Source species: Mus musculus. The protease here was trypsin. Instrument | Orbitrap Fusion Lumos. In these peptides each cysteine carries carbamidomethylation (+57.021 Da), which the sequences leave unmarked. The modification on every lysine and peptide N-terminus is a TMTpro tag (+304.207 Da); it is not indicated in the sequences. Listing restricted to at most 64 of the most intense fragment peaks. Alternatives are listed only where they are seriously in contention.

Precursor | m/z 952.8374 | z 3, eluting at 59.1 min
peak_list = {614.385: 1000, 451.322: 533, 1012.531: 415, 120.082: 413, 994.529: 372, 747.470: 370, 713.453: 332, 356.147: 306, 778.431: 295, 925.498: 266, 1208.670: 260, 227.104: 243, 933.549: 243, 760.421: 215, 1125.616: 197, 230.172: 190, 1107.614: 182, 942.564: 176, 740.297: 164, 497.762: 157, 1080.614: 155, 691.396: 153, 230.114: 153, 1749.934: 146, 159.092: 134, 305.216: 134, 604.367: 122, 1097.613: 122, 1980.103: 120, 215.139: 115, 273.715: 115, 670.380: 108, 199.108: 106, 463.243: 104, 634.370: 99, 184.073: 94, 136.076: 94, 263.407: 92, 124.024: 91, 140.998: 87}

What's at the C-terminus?
K, that is, lysine.

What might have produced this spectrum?
LADSSFSLLTDMDDVTQVYK
Match confidence: 0.99

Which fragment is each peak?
{"immonium F": 120.082, "immonium Y": 136.076, "int(LT)": 215.139, "int(TQ)": 230.114, "whole tag": 305.216, "y_1": 451.322, "b_3": 604.367, "y_2": 614.385, "b_4": 691.396, "y_3": 713.453, "b_5-H2O": 760.421, "b_5": 778.431, "b_6": 925.498, "y_5": 942.564, "b_7-H2O": 994.529, "b_7": 1012.531, "a_8": 1097.613, "b_8-H2O": 1107.614, "b_8": 1125.616}